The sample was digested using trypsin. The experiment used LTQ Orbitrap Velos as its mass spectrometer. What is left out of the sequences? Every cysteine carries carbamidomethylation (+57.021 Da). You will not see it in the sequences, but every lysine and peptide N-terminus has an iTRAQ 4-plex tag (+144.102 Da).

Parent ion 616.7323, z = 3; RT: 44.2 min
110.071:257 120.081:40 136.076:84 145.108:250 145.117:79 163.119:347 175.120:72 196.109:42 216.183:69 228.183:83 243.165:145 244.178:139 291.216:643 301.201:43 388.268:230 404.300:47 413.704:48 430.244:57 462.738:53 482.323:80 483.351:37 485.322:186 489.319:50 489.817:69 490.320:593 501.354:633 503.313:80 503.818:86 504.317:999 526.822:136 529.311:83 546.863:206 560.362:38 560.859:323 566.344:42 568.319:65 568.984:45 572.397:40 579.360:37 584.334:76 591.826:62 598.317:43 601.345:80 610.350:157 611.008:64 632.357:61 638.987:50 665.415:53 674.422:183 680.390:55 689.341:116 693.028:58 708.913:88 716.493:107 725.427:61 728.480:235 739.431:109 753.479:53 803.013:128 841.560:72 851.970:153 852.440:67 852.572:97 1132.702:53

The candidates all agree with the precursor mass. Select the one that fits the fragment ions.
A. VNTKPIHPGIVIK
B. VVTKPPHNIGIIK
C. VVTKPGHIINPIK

Option C.

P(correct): 99%
Peak annotations: {"y1": 291.216, "y2": 404.300, "y3": 501.354, "y5": 728.480, "y6": 841.560, "y7(2+)": 489.817, "y9": 1132.702, "y11(2+)": 753.479, "y12(2+)": 803.013, "b1": 244.178, "b4": 716.493, "b7(2+)": 504.317, "b8(2+)": 560.859, "b10(2+)": 674.422, "b10-H2O(2+)": 665.415, "a1": 216.183, "int(PGHIIN)": 632.357, "immonium H": 110.071, "intact tag": 145.108}